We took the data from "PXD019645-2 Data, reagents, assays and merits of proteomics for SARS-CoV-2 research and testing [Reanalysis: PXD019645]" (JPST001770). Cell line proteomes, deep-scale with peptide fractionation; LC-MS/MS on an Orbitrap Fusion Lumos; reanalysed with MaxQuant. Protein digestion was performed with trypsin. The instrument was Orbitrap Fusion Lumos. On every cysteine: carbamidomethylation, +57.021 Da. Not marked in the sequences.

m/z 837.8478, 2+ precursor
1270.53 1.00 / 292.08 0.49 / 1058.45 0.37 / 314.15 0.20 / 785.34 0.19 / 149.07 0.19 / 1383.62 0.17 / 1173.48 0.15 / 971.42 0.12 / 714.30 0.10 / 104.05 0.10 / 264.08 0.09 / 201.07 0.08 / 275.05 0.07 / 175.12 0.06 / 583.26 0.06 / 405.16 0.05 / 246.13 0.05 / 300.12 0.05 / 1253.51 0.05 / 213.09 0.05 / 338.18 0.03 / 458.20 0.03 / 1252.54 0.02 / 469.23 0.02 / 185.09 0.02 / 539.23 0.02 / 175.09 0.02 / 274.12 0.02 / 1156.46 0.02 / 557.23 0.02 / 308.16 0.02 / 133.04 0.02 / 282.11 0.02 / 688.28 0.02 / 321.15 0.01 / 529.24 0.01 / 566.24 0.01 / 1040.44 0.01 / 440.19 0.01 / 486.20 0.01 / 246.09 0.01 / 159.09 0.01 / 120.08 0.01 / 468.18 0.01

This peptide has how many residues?
It has 13 residues.

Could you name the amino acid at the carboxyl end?
Arginine, i.e. R.

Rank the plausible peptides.
MCLPDSWAMNMYR
Estimated confidence: 99%

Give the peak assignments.
1270.53 is y10 | 292.08 is b2 | 1058.45 is y8 | 785.34 is y6 | 1383.62 is y11 | 1173.48 is y9 | 971.42 is y7 | 714.30 is y5 | 104.05 is Imm-M | 264.08 is a2 | 175.12 is y1 | 583.26 is y4 | 405.16 is b3 | 246.13 is CL-CO internal | 300.12 is PDS internal | 1253.51 is y10-NH3 | 213.09 is PD internal | 338.18 is y2 | 469.23 is y3 | 185.09 is PD-CO internal | 274.12 is CL internal | 1156.46 is y9-NH3 | 557.23 is PDSWA internal | 133.04 is Imm-C(cam) | 282.11 is PDS-H2O internal | 688.28 is PDSWAM internal | 321.15 is y2-NH3 | 566.24 is y4-NH3 | 1040.44 is y8-H2O | 486.20 is CLPD internal | 246.09 is MN internal | 159.09 is Imm-W